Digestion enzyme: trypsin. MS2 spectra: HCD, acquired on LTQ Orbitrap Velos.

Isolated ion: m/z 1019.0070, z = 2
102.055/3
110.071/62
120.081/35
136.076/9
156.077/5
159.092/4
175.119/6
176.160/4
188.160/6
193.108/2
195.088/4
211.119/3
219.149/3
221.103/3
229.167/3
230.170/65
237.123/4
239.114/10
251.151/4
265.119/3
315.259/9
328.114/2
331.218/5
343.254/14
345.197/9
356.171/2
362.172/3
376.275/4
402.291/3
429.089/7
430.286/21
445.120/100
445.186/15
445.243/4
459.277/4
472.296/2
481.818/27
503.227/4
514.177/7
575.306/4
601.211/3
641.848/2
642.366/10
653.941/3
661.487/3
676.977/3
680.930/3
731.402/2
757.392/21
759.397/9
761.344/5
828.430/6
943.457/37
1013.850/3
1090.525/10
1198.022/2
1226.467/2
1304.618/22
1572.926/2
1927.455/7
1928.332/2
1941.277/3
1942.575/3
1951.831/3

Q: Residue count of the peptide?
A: Number of residues: 16.

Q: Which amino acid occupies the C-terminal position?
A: Threonine [T].

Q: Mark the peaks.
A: 230.170 tag ion, 110.071 imm. H, 943.457 b7+, 120.081 imm. F, 1304.618 b10+, 757.392 b5+, 430.286 b2+, 343.254 b1+, 1090.525 b8+, 239.114 internal HT, 642.366 b4+, 315.259 a1+, 136.076 imm. Y, 514.177 internal PDDAD, 828.430 b6+, 503.227 y4-H2O+, 251.151 internal LH, 211.119 internal HT-CO, 402.291 a2+, 362.172 internal DFV, 102.055 y1-H2O+, 221.103 internal HT-H2O, 265.119 y2-H2O+, 328.114 internal PDD

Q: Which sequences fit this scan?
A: (tmt)-LSPDDADFVDVLHTYT
Reliability: 0.99

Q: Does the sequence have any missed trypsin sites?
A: The peptide contains none.